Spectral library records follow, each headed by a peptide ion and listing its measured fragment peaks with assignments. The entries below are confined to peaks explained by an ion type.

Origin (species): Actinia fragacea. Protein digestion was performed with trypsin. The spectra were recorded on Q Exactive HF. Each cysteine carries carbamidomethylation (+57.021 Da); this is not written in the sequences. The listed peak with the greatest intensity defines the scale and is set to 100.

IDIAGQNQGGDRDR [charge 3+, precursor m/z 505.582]
> mz=101.07, rel_int=5.3, ann=Imm-Q
> mz=112.09, rel_int=3.8, ann=Imm-R-NH3
> mz=157.13, rel_int=7.8, ann=int(IA-CO)
> mz=175.12, rel_int=28.1, ann=y1
> mz=185.13, rel_int=4.6, ann=int(IA)
> mz=186.09, rel_int=4.1, ann=int(GQ)
> mz=201.12, rel_int=26.0, ann=a2
> mz=229.12, rel_int=31.2, ann=b2
> mz=290.14, rel_int=3.5, ann=y2
> mz=342.20, rel_int=5.2, ann=b3
> mz=428.23, rel_int=5.1, ann=y3-H2O
> mz=446.25, rel_int=6.6, ann=y3
> mz=459.21, rel_int=5.1, ann=y8++
> mz=523.24, rel_int=3.4, ann=y9++
> mz=543.24, rel_int=4.5, ann=y10-NH3++
> mz=551.75, rel_int=61.3, ann=y10++
> mz=578.76, rel_int=7.6, ann=y11-NH3++
> mz=587.27, rel_int=100.0, ann=y11++
> mz=643.81, rel_int=72.0, ann=y12++
> mz=658.29, rel_int=7.1, ann=y6-NH3
> mz=692.81, rel_int=7.5, ann=y13-NH3++
> mz=701.32, rel_int=61.8, ann=y13++
> mz=900.39, rel_int=5.3, ann=y8-NH3
Estimated confidence: firm, 99%

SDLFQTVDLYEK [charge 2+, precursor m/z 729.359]
> mz=101.07, rel_int=11.5, ann=Imm-Q
> mz=102.05, rel_int=7.7, ann=Imm-E
> mz=120.08, rel_int=78.3, ann=Imm-F
> mz=129.10, rel_int=25.2, ann=y1-H2O
> mz=130.09, rel_int=15.3, ann=y1-NH3
> mz=136.08, rel_int=18.6, ann=Imm-Y
> mz=147.11, rel_int=24.3, ann=y1
> mz=173.13, rel_int=6.7, ann=int(TV-CO)
> mz=175.07, rel_int=11.8, ann=a2
> mz=201.12, rel_int=14.1, ann=int(TV)
> mz=203.07, rel_int=40.6, ann=b2
> mz=229.12, rel_int=7.1, ann=int(DL)
> mz=233.16, rel_int=23.2, ann=int(LF-CO)
> mz=258.14, rel_int=9.6, ann=y2-H2O
> mz=261.16, rel_int=7.7, ann=int(LF)
> mz=276.13, rel_int=15.2, ann=int(FQ)
> mz=276.15, rel_int=18.5, ann=y2
> mz=288.15, rel_int=21.3, ann=a3
> mz=298.14, rel_int=6.4, ann=b3-H2O
> mz=316.15, rel_int=100.0, ann=b3
> mz=435.22, rel_int=12.2, ann=a4
> mz=439.22, rel_int=33.5, ann=y3
> mz=463.22, rel_int=9.2, ann=b4
> mz=489.25, rel_int=10.3, ann=y8-H2O++
> mz=552.30, rel_int=25.6, ann=y4
> mz=667.33, rel_int=33.5, ann=y5
> mz=766.40, rel_int=25.6, ann=y6
> mz=867.45, rel_int=88.5, ann=y7
> mz=977.49, rel_int=14.6, ann=y8-H2O
> mz=978.48, rel_int=52.5, ann=y8-NH3
> mz=995.50, rel_int=51.3, ann=y8
> mz=1142.57, rel_int=52.3, ann=y9
Estimated confidence: firm, 99%

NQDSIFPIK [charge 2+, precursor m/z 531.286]
> mz=101.07, rel_int=8.9, ann=Imm-Q
> mz=120.08, rel_int=53.8, ann=Imm-F
> mz=129.10, rel_int=25.3, ann=y1-H2O
> mz=130.09, rel_int=18.9, ann=y1-NH3
> mz=147.11, rel_int=47.3, ann=y1
> mz=173.13, rel_int=16.0, ann=int(SI-CO)
> mz=183.11, rel_int=5.5, ann=int(SI-H2O)
> mz=183.15, rel_int=18.4, ann=int(PI-CO)
> mz=201.12, rel_int=12.5, ann=int(SI)
> mz=211.14, rel_int=15.0, ann=int(PI)
> mz=226.08, rel_int=25.2, ann=b2-NH3
> mz=243.11, rel_int=14.4, ann=b2
> mz=245.13, rel_int=5.1, ann=int(FP)
> mz=260.20, rel_int=7.6, ann=y2
> mz=298.14, rel_int=7.3, ann=int(DSI-H2O)
> mz=316.15, rel_int=7.5, ann=int(DSI)
> mz=357.25, rel_int=100.0, ann=y3
> mz=358.13, rel_int=5.7, ann=b3
> mz=465.26, rel_int=7.1, ann=y8-H2O++
> mz=504.32, rel_int=51.7, ann=y4
> mz=617.40, rel_int=10.2, ann=y5
> mz=704.43, rel_int=27.6, ann=y6
> mz=819.46, rel_int=44.8, ann=y7
> mz=930.49, rel_int=5.5, ann=y8-NH3
Estimated confidence: firm, 99%